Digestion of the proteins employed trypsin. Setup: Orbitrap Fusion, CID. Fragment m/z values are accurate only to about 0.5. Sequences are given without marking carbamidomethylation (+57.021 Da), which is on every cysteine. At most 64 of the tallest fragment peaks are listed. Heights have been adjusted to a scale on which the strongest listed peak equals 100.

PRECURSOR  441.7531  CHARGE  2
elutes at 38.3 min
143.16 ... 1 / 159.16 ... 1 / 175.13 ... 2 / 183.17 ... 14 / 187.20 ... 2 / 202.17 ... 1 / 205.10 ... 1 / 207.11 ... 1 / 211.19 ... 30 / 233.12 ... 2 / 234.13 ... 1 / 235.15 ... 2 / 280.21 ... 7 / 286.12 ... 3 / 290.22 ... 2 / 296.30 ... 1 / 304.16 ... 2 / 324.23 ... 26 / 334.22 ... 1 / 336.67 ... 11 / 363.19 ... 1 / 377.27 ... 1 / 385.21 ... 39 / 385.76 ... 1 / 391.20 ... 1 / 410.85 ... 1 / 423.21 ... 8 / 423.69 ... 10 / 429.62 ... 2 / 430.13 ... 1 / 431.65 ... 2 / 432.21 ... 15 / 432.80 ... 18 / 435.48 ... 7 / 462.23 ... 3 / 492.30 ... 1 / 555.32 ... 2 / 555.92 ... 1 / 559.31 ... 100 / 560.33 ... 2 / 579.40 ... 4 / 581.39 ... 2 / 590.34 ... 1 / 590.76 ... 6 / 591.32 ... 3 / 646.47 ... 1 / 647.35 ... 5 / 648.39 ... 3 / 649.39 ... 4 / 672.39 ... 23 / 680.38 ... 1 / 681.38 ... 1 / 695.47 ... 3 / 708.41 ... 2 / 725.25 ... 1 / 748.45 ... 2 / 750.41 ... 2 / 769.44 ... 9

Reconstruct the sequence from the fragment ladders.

The uncharged mass of the precursor at m/z 441.7531 (2+) is 881.492 Da.

With water plus a proton (19.018) as the starting point, the y ladder from the C-terminus reads:
y1 175.13: +156.11 = R
y2 304.16: +129.03 = E
y4 462.23: +158.07 = perhaps A + S, or G + T (order unknown)
y5 559.31: +97.08 = P
y6 672.39: +113.08 = L/I
y7 769.44: +97.05 = P
End of the y ladder to MH+: 113.06 = L/I

The b ions, taken from the N-terminus, build up from a proton (1.007):
b2 211.19: +210.18 = perhaps L/I + P (order unknown)
b3 324.23: +113.04 = L/I
b ion 579.40: +255.17 = perhaps R + V (order unknown)
From the last b ion to the whole peptide (MH+, less water): 285.09 = perhaps E + R, or V + W (order unknown)

These singly charged ions give only part of the sequence: LPLP[158.07]ER. Read L as L or I.

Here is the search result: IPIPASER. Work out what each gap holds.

Gap 158.07 -> AS (158.069)
Its calculated mass is 881.497 Da, and the precursor gives 881.492.

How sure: 0.99
Ion assignments:
m/z 175.13: y1
m/z 183.17: a2
m/z 211.19: b2
m/z 280.21: y5(2+)
m/z 286.12: y2-H2O
m/z 304.16: y2
m/z 324.23: b3
m/z 336.67: y6(2+)
m/z 385.21: y7(2+)
m/z 432.80: precursor-H2O(2+)
m/z 462.23: y4
m/z 559.31: y5
m/z 560.33: y5 iso1
m/z 579.40: b6
m/z 672.39: y6
m/z 769.44: y7